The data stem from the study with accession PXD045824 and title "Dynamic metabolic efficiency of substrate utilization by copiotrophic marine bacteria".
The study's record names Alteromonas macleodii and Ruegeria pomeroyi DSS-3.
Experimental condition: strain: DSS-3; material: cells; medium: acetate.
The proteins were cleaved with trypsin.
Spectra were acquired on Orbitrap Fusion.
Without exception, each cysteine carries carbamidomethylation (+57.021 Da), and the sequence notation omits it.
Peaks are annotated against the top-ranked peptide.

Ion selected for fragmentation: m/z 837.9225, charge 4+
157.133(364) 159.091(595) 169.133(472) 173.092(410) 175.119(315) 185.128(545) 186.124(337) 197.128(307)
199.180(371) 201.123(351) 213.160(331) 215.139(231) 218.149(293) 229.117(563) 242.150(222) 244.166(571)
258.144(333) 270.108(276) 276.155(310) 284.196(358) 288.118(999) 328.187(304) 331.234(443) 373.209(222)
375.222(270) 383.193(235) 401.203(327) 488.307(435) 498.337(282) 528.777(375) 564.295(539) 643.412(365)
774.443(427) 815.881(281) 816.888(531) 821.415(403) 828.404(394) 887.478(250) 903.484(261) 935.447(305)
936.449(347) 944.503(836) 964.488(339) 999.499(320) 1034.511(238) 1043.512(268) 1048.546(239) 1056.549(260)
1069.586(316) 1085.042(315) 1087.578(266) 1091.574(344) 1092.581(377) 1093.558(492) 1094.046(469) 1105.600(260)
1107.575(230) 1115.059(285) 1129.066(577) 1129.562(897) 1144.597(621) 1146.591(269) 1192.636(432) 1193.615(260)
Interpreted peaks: [(213.160, "b2+"), (258.144, "y2-H2O+"), (270.108, "EAS-H2O internal"), (276.155, "y2+"), (284.196, "AVL internal"), (288.118, "EAS internal"), (375.222, "y3+"), (488.307, "y4+"), (528.777, "b9++"), (564.295, "b10++"), (887.478, "y8+"), (944.503, "y9+"), (964.488, "b18++"), (1034.511, "b20-H2O++"), (1043.512, "b20++"), (1056.549, "b9+"), (1085.042, "b21-H2O++"), (1091.574, "y10+"), (1092.581, "y10+ 13C"), (1094.046, "b21++"), (1129.562, "b22++"), (1144.597, "y11-H2O+")]
Top hit: LVERPQDFAAALDSAR[+0.9840]GEASTAFGNDAVLVEK
Reliability: 0.25
Competing matches: LVERPQDFAAALDSARGEASTAFGNDAVLVEK isolated at M+1, 0.10